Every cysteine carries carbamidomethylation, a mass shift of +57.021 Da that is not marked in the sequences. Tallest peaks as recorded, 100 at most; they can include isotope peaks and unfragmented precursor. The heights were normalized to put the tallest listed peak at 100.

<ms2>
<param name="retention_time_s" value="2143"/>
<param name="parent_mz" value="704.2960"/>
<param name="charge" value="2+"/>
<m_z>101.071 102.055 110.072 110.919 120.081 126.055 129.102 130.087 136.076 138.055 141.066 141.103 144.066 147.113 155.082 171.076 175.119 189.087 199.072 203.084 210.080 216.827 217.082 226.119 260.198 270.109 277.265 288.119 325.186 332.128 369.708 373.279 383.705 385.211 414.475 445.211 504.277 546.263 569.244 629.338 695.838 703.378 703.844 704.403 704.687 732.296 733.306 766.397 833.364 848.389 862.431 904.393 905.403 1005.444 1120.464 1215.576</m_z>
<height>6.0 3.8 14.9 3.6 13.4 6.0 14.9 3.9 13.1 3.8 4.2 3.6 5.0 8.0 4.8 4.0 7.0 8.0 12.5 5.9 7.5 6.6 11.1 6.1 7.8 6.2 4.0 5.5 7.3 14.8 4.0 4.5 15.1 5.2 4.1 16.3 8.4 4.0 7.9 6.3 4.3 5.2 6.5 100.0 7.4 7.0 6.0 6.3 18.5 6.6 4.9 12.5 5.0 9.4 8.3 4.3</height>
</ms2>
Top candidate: DTADTATYYCAR
Conf.: 99%
Other possibilities: none in contention
Modified residues: only the fixed ones | Precursor mass error: +0.1 ppm | Share of listed intensity explained: 24% | Observed mass: 1406.577 Da | Residues the ladder does not order: D1-T2, T7-Y8, Y9-A11
What each peak is: 136.076 [imm Y], 175.119 [y(1)], 189.087 [a(2)], 199.072 [b(2)-H2O], 217.082 [b(2)], 270.109 [b(3)-H2O], 288.119 [b(3)], 569.244 [y(4)], 833.364 [y(6)], 904.393 [y(7)], 905.403 [y(7) M+1], 1005.444 [y(8)], 1120.464 [y(9)]

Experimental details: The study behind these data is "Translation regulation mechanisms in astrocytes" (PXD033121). In terms of species, the sample is from Mus musculus. Protease for the digest: trypsin. Instrument: Q Exactive HF; fragmentation: HCD.